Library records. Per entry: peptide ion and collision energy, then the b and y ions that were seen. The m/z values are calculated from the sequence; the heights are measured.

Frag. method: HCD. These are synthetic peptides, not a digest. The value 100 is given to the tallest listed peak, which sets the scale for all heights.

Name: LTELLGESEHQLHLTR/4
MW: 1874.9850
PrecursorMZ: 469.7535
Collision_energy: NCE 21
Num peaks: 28
175.119 1 y1
215.139 62 b2
263.658 1 y4^2+
276.167 1 y2
302.175 1 y7^3+
344.182 19 b3
345.189 4 y8^3+
374.200 5 y9^3+
384.230 2 y6^2+
389.251 3 y3
417.214 2 y10^3+
436.221 36 y11^3+
452.759 8 y7^2+
457.266 11 b4
473.916 49 y12^3+
511.611 39 y13^3+
517.281 4 y8^2+
526.310 3 y4
554.625 82 y14^3+
560.797 25 y9^2+
570.350 2 b5
588.308 95 y15^3+
625.318 11 y10^2+
639.394 1 y5
653.829 100 y11^2+
710.371 70 y12^2+
766.913 34 y13^2+
831.434 1 y14^2+

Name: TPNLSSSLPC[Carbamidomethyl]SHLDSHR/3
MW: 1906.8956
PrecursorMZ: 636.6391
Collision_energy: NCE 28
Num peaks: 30
175.119 9 y1
199.108 20 b2
312.178 1 y2
313.151 12 b3
382.694 4 y6^2+
399.210 11 y3
426.235 19 b4
506.225 2 y8^2+
513.267 7 b5
514.237 9 y4
554.751 60 y9^2+
600.299 2 b6
611.293 10 y10^2+
627.321 15 y5
641.298 4 b12^2+
654.809 10 y11^2+
687.331 1 b7
697.840 1 b13^2+
698.325 39 y12^2+
741.841 100 y13^2+
755.354 2 b14^2+
764.380 8 y6
798.383 24 y14^2+
798.870 22 b15^2+
800.415 5 b8
851.412 6 y7
855.405 91 y15^2+
867.399 1 b16^2+
1011.443 4 y8
1108.495 25 y9

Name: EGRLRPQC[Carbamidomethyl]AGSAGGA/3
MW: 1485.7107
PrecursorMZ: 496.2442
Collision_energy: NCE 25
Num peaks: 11
147.076 27 y2
204.098 12 y3
275.135 2 y4
499.253 1 b8^2+
534.772 2 b9^2+
563.283 5 b10^2+
606.799 33 b11^2+
642.317 62 b12^2+
650.831 1 y13^2+
670.828 100 b13^2+
699.339 94 b14^2+